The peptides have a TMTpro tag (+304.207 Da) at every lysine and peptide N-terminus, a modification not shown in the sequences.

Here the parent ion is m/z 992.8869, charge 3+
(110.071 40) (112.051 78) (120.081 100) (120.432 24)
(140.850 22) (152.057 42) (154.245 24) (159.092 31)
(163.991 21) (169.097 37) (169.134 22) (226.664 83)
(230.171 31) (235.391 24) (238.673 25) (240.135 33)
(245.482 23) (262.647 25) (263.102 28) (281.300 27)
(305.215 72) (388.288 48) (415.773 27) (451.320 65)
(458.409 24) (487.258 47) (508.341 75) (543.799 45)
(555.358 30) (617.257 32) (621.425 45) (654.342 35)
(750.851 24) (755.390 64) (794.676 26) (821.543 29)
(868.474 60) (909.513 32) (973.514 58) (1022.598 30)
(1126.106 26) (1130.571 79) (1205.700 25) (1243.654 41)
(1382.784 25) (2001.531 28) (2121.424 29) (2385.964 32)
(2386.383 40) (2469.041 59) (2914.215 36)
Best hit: HLVM(+15.99)GDIPAAVNAFQEAASLLGK
Estimated confidence: 0.90
Mods: oxidation on M4
Theoretical neutral mass: 2975.6400 Da
Mass error: -0.4 ppm
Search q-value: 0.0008
Protein: Nuclear autoantigenic sperm protein (NASP, P49321)
Protein positions: 53-75
Observed mass: 2975.639 Da
Order not shown by the fragments: H1-L2, V3-D6, P8-A18, S19-L20
Marked peaks:
imm(F): 120.081
y2: 508.341
intact tag: 305.215
y1: 451.320
b6: 973.514
b6++: 487.258
b7++: 543.799
y3: 621.425
imm(H): 110.071
internal-PAA: 240.135
b6-CH4SO: 909.513
b7-CH4SO: 1022.598
b2: 555.358
y5: 821.543

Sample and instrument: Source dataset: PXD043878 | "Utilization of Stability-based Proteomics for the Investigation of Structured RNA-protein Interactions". Derived from Homo sapiens. Peptides were produced with trypsin as the protease. Recorded with HCD fragmentation (instrument: Orbitrap Exploris 480).